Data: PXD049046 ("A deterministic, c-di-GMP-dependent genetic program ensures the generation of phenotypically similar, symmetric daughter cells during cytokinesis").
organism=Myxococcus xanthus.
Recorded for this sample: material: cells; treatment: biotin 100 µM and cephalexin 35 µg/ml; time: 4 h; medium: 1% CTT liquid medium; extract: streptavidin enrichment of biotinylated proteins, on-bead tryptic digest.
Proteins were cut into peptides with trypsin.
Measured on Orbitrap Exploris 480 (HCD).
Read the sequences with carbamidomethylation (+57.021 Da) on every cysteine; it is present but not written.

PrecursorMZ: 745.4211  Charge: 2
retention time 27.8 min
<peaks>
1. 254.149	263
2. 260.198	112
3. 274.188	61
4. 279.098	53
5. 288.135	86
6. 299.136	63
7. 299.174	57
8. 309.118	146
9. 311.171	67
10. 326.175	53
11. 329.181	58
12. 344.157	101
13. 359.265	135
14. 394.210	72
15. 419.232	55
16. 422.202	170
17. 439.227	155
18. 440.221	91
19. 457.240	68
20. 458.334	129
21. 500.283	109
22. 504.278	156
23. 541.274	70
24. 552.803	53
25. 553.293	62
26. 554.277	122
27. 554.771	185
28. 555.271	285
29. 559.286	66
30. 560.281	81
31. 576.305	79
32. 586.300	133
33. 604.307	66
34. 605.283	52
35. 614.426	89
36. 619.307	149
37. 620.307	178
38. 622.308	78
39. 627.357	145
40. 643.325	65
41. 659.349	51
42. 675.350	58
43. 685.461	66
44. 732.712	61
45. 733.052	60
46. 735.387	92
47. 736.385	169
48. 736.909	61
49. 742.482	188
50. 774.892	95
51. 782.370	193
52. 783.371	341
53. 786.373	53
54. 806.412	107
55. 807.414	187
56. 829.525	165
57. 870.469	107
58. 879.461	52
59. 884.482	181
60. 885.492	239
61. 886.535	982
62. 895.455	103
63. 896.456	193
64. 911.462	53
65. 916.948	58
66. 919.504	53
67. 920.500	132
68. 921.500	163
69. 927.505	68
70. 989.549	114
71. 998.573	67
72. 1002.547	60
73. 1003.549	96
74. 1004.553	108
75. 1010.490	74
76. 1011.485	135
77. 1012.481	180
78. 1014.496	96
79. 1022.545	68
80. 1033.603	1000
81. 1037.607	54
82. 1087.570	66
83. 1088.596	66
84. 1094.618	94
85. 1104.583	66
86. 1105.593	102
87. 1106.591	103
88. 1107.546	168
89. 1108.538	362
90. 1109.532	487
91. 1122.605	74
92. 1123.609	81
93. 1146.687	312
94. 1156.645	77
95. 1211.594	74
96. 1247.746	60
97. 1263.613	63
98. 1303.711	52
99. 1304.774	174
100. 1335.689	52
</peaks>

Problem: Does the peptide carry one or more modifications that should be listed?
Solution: Negative.

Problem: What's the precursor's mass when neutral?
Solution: Using (m/z − 1.00728) × 2, the mass is 1488.828 Da.

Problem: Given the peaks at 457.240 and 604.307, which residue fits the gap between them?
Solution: Observed difference: 147.067. Matching residue: phenylalanine (F). Residue mass: 147.068.

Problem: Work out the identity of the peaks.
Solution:
  260.198 y2
  344.157 b4
  359.265 y3
  419.232 GTLF internal
  439.227 b5-H2O
  457.240 b5
  458.334 y4
  586.300 b6-H2O
  604.307 b6
  614.426 y6
  643.325 b7-H2O
  685.461 y7
  736.909 p-NH3++
  742.482 y8
  886.535 y10
  1014.496 b12-H2O
  1033.603 y11
  1146.687 y12
  1247.746 y13

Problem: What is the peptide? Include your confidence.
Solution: GQGTLFGSGAGVVVLK
How sure: high

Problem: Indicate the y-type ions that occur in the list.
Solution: y2, y3, y4, y6, y7, y8, y10, y11, y12 and y13.

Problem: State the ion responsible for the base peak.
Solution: The peak at m/z 1033.603 is y11: the last 11 residues (FGSGAGVVVLK), charge 1+.